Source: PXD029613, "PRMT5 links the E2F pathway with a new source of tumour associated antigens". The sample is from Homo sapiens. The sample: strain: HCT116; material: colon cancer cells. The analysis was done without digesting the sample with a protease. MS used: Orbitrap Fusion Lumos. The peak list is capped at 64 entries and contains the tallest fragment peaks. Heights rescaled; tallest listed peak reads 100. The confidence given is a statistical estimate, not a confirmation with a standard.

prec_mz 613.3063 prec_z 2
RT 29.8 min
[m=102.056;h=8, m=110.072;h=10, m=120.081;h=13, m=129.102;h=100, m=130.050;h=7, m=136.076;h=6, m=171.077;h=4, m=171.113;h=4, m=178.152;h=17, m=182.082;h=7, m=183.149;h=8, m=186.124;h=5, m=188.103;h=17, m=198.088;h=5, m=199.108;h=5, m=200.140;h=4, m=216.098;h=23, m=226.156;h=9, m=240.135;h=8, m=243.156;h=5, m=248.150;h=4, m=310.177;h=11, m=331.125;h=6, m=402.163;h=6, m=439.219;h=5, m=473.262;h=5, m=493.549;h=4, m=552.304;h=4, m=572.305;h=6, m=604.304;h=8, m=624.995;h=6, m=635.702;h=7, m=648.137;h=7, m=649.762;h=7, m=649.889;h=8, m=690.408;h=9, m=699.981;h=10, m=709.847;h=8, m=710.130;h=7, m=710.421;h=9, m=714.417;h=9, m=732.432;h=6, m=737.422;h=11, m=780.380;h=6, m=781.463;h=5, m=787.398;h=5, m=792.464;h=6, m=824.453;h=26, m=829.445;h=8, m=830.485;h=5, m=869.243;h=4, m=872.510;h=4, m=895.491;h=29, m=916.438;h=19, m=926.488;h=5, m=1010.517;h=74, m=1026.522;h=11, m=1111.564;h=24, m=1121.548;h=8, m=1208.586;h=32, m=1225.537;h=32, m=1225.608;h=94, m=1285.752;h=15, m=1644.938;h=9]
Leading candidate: NTDASGKIEKY, 0.99
Mods: none
Mass error: -0.5 ppm
Cleavages seen: 9 of 10
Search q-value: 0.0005
From protein: LIM domain and actin-binding protein 1 (LIMA1, Q9UHB6)
Location: 180-190
Protein's organism: Homo sapiens
Identified fragments: 182.082 = y1; 310.177 = y2; 439.219 = y3; 552.304 = y4; 737.422 = y6; 824.453 = y7; 895.491 = y8; 1010.517 = y9; 1111.564 = y10; 216.098 = b2; 331.125 = b3; 402.163 = b4; 787.398 = b8; 916.438 = b9; 198.088 = b2-H2O; 1026.522 = b10-H2O; 188.103 = a2; 604.304 = precursor-H2O++; 1225.608 = precursor; 102.056 = immonium E; 136.076 = immonium Y